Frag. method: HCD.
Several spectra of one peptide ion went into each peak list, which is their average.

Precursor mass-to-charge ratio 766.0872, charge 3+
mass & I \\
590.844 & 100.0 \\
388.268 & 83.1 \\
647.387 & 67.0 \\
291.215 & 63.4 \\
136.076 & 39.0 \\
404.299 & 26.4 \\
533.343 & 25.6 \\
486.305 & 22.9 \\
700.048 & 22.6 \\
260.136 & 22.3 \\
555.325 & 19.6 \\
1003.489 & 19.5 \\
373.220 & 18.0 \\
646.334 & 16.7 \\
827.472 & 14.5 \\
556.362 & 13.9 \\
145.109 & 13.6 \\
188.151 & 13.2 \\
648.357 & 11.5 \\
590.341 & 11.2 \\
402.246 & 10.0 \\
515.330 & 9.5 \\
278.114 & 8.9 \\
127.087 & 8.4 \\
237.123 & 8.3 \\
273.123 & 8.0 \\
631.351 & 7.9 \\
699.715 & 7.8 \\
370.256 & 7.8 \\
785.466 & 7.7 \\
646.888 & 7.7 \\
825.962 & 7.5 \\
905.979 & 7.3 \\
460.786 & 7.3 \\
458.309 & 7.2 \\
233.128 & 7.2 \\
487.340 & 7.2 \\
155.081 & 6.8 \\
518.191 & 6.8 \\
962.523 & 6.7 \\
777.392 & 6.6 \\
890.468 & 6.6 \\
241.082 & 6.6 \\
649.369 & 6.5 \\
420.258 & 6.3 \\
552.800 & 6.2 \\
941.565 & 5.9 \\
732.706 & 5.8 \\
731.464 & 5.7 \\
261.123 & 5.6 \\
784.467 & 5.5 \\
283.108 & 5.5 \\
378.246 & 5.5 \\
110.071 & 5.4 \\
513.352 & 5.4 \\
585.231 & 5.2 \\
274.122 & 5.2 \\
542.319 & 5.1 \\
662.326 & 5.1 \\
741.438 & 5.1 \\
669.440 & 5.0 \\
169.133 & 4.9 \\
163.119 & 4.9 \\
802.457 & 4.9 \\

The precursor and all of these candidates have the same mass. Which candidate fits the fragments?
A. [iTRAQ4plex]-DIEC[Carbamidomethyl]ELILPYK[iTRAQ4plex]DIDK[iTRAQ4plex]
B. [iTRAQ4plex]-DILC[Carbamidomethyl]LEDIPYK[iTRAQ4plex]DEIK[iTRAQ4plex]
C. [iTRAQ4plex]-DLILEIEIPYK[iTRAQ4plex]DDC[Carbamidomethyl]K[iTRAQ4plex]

B

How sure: confident, 99%
What each peak is: 136.076 = immonium Y, 145.109 = cleaved tag, 233.128 = internal PY-CO, 260.136 = b1, 261.123 = internal PY, 274.122 = internal LC[Carbamidomethyl], 291.215 = y1, 373.220 = b2, 404.299 = y2, 458.309 = a3, 460.786 = y5++, 486.305 = b3, 515.330 = y3-H2O, 518.191 = internal C[Carbamidomethyl]LED, 533.343 = y3, 542.319 = y6++, 590.844 = y7++, 646.334 = b4, 647.387 = y8++, 648.357 = internal PYK[iTRAQ4plex]D, 649.369 = internal PYK[iTRAQ4plex]D iso1, 777.392 = internal PYK[iTRAQ4plex]DE, 825.962 = y11++, 890.468 = internal PYK[iTRAQ4plex]DEI, 905.979 = y12++, 962.523 = y13++, 1003.489 = b7